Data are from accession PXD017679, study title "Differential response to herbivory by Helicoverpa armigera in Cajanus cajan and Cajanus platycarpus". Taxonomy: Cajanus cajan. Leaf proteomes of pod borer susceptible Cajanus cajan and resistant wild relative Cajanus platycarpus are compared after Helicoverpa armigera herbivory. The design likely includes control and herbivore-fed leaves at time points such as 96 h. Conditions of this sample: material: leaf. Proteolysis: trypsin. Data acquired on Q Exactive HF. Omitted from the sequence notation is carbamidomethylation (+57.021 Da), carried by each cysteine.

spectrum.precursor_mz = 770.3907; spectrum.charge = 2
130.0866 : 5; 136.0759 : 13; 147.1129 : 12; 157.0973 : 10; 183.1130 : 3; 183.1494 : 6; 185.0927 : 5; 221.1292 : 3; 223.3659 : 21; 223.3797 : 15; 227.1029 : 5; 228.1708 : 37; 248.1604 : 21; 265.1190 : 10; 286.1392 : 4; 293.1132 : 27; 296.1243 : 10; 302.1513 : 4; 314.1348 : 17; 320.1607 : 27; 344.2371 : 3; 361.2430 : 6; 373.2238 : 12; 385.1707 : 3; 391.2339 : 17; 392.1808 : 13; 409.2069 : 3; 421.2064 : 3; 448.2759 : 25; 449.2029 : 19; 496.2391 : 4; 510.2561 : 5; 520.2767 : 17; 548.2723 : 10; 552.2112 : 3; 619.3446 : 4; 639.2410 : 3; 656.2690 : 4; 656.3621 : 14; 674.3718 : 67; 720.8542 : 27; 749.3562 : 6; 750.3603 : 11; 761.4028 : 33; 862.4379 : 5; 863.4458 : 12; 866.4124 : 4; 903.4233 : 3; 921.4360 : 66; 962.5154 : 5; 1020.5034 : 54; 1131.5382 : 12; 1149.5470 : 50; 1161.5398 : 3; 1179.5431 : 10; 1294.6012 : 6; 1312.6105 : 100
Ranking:
* VKYEVCSPESLTK 99%
Mods: only the fixed ones | Molecular formula: C67H110N16O23S | Monoisotopic mass: 1538.7650 Da | Source protein: Proteasome subunit alpha type (KK1_040258, A0A151R7K8)
Peak assignments: 147.1129 is y1, 248.1604 is y2, 361.2430 is y3, 448.2759 is y4, 674.3718 is y6, 761.4028 is y7, 921.4360 is y8, 1020.5034 is y9, 1149.5470 is y10, 1312.6105 is y11, 720.8542 is y12^2, 228.1708 is b2, 391.2339 is b3, 520.2767 is b4, 619.3446 is b5, 866.4124 is b7, 1179.5431 is b10, 130.0866 is y1-17, 656.3621 is y6-18, 903.4233 is y8-18, 1131.5382 is y10-18, 1294.6012 is y11-18, 373.2238 is b3-18, 157.0973 is int SP-28, 185.0927 is int SP, 227.1029 is int PE, 265.1190 is int YE-28, 293.1132 is int YE, 296.1243 is int SPE-18, 314.1348 is int SPE, 392.1808 is int YEV, 421.2064 is int KYE, 552.2112 is int YEVC, 136.0759 is immonium Y